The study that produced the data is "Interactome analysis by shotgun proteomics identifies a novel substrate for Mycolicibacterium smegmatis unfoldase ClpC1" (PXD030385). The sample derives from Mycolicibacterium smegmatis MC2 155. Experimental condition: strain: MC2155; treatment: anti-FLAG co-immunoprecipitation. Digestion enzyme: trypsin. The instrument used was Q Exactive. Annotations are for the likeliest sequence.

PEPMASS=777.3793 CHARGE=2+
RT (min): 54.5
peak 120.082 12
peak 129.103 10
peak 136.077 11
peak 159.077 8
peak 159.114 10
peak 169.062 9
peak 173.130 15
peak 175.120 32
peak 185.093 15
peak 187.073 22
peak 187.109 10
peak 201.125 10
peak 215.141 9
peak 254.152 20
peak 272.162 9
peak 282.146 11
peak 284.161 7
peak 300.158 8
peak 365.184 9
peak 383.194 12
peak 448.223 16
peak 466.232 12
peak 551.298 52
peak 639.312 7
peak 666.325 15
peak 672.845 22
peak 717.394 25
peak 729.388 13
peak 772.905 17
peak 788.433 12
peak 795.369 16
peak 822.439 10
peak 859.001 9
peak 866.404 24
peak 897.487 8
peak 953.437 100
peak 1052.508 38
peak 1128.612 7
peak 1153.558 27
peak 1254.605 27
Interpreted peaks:
175.12: y1 +R
551.30: y5
666.33: y6 +D
795.37: y7 +E
866.40: y8 +A
953.44: y9 +S
1052.51: y10 +V
1153.56: y11 +T
1254.61: y12 +T
187.07: b2 +EG
300.16: b3 +I
169.06: b2-H2O
282.15: b3-H2O
383.19: b4-H2O
159.08: a2
272.16: a3
159.11: int VS-CO
173.13: int TV-CO
187.11: int VS
201.13: int TV
215.14: int IT
120.08: imm(F)
Plausible peptides:
1. EGITTVSAEDFASAR (confidence 99%)
PTMs: none
Chemical formula: C65H104N18O26
Calculated monoisotopic mass: 1552.7369 Da
Protein match: Homoserine dehydrogenase (MSMEG_4957, A0R221)
Protein's organism: Mycolicibacterium smegmatis
Precursor neutral mass: 1552.744 Da